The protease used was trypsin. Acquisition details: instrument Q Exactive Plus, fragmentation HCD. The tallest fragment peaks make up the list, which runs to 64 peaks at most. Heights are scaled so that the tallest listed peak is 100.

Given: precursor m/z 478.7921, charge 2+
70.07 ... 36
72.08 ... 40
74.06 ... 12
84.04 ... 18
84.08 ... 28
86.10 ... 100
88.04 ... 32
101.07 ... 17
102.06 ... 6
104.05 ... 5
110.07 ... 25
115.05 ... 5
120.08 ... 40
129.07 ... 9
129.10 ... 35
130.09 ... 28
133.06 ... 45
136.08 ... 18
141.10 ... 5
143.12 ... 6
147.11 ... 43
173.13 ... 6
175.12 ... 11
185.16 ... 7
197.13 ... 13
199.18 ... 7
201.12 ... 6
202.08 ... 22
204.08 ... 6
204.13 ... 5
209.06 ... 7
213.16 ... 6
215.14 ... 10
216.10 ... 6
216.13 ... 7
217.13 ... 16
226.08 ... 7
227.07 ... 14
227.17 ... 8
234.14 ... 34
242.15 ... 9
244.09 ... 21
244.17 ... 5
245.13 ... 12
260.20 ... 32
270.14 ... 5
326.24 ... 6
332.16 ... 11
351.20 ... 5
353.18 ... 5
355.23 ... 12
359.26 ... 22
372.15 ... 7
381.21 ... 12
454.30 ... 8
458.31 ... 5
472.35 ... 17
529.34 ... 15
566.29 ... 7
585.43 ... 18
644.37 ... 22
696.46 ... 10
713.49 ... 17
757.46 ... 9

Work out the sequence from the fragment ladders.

The precursor's neutral mass is 955.570 Da, given m/z 478.7921 and charge 2+.

y ladder (C-terminus first), start = water + proton (19.018):
y1 147.11: +128.09 = K
y2 260.20: +113.09 = L/I
y3 359.26: +99.06 = V
y4 472.35: +113.09 = L/I
y5 585.43: +113.08 = L/I
y6 713.49: +128.06 = Q
Gap between the last y ion and the whole peptide (MH+): 243.09 = a gap (could be D + Q, or E + N, or G + W, in either order)

Take a proton (1.007) as the start and read the b series from the N-terminus:
b2 244.09: +243.08 = a gap (could be D + Q, or E + N, or G + W, in either order)
b3 372.15: +128.06 = Q

Together the steps give [243.08 Da]QLLVLK, with each open stretch written as its mass. Any L could be I.

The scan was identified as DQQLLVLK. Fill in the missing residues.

- DQ: calculated 243.086, observed 243.08
Peptide mass: 955.570 Da (calculated).

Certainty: 99%
Fragment assignments: 86.10 is Imm-L/I | 147.11 is y1 | 72.08 is Imm-V | 129.10 is y1-H2O | 88.04 is a1 | 260.20 is y2 | 130.09 is y1-NH3 | 84.08 is Imm-K-NH3 | 359.26 is y3 | 244.09 is b2 | 585.43 is y5 | 84.04 is Imm-Q-NH3 | 101.07 is Imm-Q | 472.35 is y4 | 713.49 is y6 | 227.07 is b2-NH3 | 355.23 is int(QLL) | 696.46 is y6-NH3 | 454.30 is int(QLLV) | 226.08 is b2-H2O | 372.15 is b3 | 326.24 is int(LLV) | 216.10 is a2